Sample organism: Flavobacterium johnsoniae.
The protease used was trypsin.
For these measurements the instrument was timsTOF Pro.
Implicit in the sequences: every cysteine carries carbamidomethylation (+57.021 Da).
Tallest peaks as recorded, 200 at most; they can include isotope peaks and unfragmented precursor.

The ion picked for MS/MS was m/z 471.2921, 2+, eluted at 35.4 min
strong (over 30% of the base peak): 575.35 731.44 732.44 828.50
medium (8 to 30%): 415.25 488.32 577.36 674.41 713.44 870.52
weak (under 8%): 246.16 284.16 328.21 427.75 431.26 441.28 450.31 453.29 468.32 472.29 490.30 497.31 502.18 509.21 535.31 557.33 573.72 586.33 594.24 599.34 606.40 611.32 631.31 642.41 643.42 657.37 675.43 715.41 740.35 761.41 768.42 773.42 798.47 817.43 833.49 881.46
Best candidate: IPGVSSIIR
Estimated confidence: very high
Calculated monoisotopic mass: 940.5706 Da
Precursor mass error: -1.0 ppm
Bonds covered: 5 of 8
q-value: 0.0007
Protein match: Dihydroorotate dehydrogenase (quinone) (pyrD, A5FHT2)
Residues: 32-40
Protein's organism: Flavobacterium johnsoniae
Order not shown by the fragments: S6-R9
Explained peaks: y4 488.32 | y5 575.35 | y6 674.41 | y7 731.44 | y7 isotope 732.44 | y8 828.50